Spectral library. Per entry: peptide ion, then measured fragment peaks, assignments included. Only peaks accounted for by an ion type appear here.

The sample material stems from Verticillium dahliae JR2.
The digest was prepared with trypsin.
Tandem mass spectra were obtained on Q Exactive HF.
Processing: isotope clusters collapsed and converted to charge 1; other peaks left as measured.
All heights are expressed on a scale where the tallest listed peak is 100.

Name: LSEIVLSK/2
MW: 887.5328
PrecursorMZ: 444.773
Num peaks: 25
72.082 5 immonium V
84.082 4 immonium K-NH3
86.097 100 immonium L/I
102.056 4 immonium E
129.103 7 y_1-H2O
130.087 5 y_1-NH3
147.113 8 y_1
173.129 25 a_2
183.113 6 b_2-H2O
185.166 4 IV-CO internal
201.124 12 b_2
213.161 5 IV internal
215.140 3 y_4-NH3++
216.136 4 y_2-H2O
217.081 7 SE internal
234.145 22 y_2
243.134 6 EI internal
312.157 6 b_3-H2O
330.167 17 b_3
342.202 7 EIV internal
347.230 27 y_3
429.235 15 SEIV internal
559.383 11 y_5
688.426 14 y_6
775.458 24 y_7
Estimated confidence: secure

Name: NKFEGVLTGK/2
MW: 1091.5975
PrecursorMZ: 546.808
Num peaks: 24
84.045 9 immonium E-H2O
84.082 48 immonium K-NH3
86.097 35 immonium L/I
102.056 4 immonium E
120.082 11 immonium F
129.103 100 y_1-H2O
130.087 14 y_1-NH3
147.114 26 y_1
159.077 10 TG internal
204.135 26 y_2
226.119 35 b_2-NH3
243.146 21 b_2
305.183 42 y_3
373.188 10 b_3-NH3
390.215 12 b_3
405.215 5 KFE internal
418.270 20 y_4
433.211 5 FEGV internal
489.786 10 y_9++
574.356 35 y_6
685.387 5 y_7-H2O
703.399 37 y_7
832.452 4 y_8-H2O
850.470 74 y_8
Estimated confidence: secure

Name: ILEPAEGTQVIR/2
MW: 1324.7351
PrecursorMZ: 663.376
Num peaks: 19
141.102 4 PA-CO internal
169.097 5 PA internal
173.092 2 AE-CO internal
175.119 6 y_1
199.181 34 a_2
201.087 5 AE internal
227.176 25 b_2
243.135 1 LE internal
288.202 2 y_2
356.220 2 b_3
387.269 2 y_3
476.767 2 y_9-H2O++
616.377 2 y_5
673.401 18 y_6
802.443 15 y_7
873.482 15 y_8
970.536 100 y_9
1081.569 2 y_10-H2O
1099.571 12 y_10
Estimated confidence: secure

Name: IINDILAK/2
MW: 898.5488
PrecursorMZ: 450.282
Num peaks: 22
84.081 4 immonium K-NH3
86.097 100 immonium L/I
129.103 8 y_1-H2O
130.087 3 y_1-NH3
147.113 6 y_1
199.181 49 a_2
200.139 2 y_2-H2O
218.150 12 y_2
227.176 10 b_2
228.135 1 IN internal
230.077 10 ND internal
331.234 15 y_3
342.204 3 DIL internal
343.161 30 IND internal
428.253 2 a_4
439.219 2 b_4-NH3
444.320 7 y_4
456.245 12 b_4
559.343 4 y_5
656.359 3 y_6-NH3
673.390 33 y_6
786.475 13 y_7
Estimated confidence: secure